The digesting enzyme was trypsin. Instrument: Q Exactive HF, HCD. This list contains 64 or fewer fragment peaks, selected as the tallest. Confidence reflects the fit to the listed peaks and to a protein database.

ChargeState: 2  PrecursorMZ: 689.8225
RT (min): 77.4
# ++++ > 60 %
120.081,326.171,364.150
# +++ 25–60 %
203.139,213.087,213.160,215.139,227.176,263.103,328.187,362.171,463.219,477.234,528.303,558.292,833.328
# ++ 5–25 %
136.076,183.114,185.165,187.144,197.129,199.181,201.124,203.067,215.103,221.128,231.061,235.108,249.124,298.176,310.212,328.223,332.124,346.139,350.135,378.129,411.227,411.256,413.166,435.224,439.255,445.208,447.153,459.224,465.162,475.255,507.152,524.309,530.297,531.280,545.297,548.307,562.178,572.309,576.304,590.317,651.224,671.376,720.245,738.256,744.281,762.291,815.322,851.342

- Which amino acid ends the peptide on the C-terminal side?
  A (alanine).

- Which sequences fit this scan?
  DDFSDASLPDILA
Match confidence: firm

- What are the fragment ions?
  imm F (120.08), internal-LPD (326.17), y2 (203.14), b8-H2O (833.33), y5 (528.30), internal-LPDI (439.26), b7-H2O (720.25), internal-SLP (298.18), b8 (851.34), b2 (231.06), b3 (378.13), b6 (651.22), b4 (465.16), a3 (350.14), b7 (738.26), b4-H2O (447.15), a2 (203.07), b5-H2O (562.18)

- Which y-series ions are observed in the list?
  y2 and y5.

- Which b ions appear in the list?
  b2, b3, b4, b6, b7 and b8.